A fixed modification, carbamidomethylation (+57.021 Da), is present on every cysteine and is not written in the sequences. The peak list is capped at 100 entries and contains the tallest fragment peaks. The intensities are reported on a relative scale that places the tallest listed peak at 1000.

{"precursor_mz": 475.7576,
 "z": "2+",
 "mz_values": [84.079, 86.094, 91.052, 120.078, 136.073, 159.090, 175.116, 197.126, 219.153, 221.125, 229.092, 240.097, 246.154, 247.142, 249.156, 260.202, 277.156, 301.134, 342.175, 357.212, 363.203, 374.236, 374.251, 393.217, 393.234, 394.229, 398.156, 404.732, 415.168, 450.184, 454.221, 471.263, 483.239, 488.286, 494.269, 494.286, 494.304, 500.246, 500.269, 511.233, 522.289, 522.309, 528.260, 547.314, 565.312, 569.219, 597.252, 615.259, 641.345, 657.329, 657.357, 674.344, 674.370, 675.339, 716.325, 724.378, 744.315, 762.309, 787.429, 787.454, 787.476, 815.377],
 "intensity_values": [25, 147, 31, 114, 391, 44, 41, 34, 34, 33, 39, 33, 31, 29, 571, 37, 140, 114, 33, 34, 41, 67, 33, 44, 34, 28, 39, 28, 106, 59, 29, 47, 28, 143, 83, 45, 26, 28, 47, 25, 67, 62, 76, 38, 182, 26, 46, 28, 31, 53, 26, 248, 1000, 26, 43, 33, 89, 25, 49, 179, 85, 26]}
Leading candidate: YLWNNIK
Match confidence: high, 98%
Modified residues: none
Formula: C46H67N11O11
Calculated monoisotopic mass: 949.5022 Da
Intensity explained: 58%
Bond coverage: 5 of 6
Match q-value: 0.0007
Precursor neutral mass: 949.501 Da
Order not shown by the fragments: I6-K7
Peaks accounted for: imm(L/I) (86.094); imm(Y) (136.073); imm(W) (159.090); int. NN (229.092); a2+ (249.156); y2+ (260.202); b2+ (277.156); int. WN (301.134); y3-NH3+ (357.212); y3+ (374.236); y6++ (394.229); y4-NH3+ (471.263); y4+ (488.286); int. LWNN (528.260); y5-NH3+ (657.329); y5+ (674.370); y6+ (787.454)

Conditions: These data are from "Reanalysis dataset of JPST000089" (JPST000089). The sample was sourced from Homo sapiens. Fibroblast protein digest analysed without prefractionation on a 2 m monolithic silica C18 capillary column, TripleTOF 5600; searched with ProteinPilot, X!Tandem and Comet against UniProt/Swiss-Prot human, 1% FDR by target-decoy. Protein cleavage by trypsin. The spectra were recorded on TripleTOF 5600.